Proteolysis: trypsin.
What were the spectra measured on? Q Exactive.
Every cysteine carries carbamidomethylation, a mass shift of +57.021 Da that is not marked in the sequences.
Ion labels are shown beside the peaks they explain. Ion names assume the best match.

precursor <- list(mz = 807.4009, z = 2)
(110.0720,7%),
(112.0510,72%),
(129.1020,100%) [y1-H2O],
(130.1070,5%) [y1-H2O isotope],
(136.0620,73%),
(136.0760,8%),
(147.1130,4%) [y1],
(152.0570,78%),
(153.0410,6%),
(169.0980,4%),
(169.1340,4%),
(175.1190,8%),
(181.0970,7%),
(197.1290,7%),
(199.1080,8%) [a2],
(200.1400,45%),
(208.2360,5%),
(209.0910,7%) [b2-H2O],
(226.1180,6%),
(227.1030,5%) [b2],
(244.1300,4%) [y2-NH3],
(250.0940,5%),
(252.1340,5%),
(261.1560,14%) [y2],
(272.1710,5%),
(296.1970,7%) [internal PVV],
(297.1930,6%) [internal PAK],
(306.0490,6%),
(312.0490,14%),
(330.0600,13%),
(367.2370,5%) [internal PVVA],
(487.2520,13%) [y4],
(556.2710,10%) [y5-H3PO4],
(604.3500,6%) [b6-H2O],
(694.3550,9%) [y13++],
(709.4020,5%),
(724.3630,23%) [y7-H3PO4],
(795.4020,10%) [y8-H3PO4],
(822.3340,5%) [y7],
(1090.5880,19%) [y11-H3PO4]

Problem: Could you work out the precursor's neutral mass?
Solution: The value is 1612.787 Da, the product of (m/z − 1.00728) and 2.

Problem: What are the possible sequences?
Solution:
1. EPAKPVVAPAS(+79.97)PENK, very high, 99%